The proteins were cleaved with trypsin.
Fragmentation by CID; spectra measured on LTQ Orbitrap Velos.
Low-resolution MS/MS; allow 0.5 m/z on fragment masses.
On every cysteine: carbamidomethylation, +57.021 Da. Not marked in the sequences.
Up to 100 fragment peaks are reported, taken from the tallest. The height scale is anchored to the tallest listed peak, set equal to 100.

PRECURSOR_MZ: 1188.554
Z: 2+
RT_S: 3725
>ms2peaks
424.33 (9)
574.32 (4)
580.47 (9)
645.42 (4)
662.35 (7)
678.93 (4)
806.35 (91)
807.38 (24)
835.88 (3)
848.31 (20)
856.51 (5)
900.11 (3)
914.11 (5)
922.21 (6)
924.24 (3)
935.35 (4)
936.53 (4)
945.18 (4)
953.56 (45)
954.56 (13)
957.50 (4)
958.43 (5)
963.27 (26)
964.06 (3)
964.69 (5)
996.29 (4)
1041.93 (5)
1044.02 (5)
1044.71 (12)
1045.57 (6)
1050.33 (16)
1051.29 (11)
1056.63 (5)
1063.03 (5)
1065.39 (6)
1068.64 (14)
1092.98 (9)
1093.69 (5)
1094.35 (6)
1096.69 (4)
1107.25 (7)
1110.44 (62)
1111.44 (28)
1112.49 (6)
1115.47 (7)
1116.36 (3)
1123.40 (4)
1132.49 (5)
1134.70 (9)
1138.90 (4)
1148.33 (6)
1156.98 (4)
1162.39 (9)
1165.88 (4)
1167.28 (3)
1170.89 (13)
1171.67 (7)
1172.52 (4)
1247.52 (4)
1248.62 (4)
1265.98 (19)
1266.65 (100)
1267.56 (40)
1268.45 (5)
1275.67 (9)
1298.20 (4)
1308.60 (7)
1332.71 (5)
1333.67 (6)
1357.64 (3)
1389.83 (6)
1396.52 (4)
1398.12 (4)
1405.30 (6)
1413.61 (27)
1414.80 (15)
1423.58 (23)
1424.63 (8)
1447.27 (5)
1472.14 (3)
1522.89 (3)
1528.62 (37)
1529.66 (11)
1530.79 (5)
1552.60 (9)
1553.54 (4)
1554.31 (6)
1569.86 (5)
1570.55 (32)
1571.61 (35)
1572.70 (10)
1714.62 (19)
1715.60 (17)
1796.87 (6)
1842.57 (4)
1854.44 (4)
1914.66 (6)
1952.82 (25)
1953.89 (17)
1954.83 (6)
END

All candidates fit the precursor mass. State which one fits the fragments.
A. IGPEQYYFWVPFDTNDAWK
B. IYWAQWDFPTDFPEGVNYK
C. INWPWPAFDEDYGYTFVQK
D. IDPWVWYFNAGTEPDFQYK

B, sequence IYWAQWDFPTDFPEGVNYK.

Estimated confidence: 99%
Assignments:
  1266.65 y11
  806.35 y7
  1110.44 b8
  953.56 y8
  1267.56 y11 13C
  1528.62 y13
  1571.61 b12 13C
  1570.55 b12
  1111.44 b8 13C
  1413.61 y12
  963.27 b7
  1952.82 b16
  807.38 y7 13C
  1423.58 b11
  848.31 b6
  1714.62 y14
  1715.60 y14 13C
  1953.89 b16 13C
  1050.33 y17^2 or y9-H2O
  1414.80 y12 13C
  954.56 y8 13C
  1529.66 y13 13C
  1552.60 b12-H2O
  424.33 y3
  1424.63 b11 13C
  662.35 b5
  1308.60 b10
  1796.87 b14
  957.50 y16^2
  1396.52 y12-NH3